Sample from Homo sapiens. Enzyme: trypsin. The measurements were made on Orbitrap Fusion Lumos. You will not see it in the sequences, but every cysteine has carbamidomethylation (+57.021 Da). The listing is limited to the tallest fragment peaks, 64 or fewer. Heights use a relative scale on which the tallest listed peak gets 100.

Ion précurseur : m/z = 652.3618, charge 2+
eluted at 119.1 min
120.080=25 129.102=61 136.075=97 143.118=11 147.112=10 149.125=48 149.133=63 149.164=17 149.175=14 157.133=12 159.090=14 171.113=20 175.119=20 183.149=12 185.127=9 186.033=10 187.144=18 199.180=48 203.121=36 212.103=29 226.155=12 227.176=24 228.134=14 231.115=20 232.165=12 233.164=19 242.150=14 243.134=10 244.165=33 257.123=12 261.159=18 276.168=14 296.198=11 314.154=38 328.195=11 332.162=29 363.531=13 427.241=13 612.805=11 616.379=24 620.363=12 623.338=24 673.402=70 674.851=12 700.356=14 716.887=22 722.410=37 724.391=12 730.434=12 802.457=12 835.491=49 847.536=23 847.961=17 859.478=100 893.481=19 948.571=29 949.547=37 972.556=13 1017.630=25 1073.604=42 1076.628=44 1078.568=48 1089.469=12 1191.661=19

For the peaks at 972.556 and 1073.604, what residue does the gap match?
The spacing of 101.048 matches threonine (T), whose residue mass is 101.048.

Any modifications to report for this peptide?
The answer is no.

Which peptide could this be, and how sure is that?
MVTIWGGASLLR [0.99]

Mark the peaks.
859.478 is y8 | 673.402 is y7 | 1073.604 is y10 | 314.154 is b3-H2O | 203.121 is a2 | 332.162 is b3 | 616.379 is y6 | 231.115 is b2 | 175.119 is y1 | 159.090 is imm. W | 972.556 is y9 | 427.241 is b4-H2O | 328.195 is y7-H2O++

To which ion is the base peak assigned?
m/z 859.478: y8, the last 8 residues (WGGASLLR), charge 1+.

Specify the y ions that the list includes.
y1, y6, y7, y8, y9 and y10.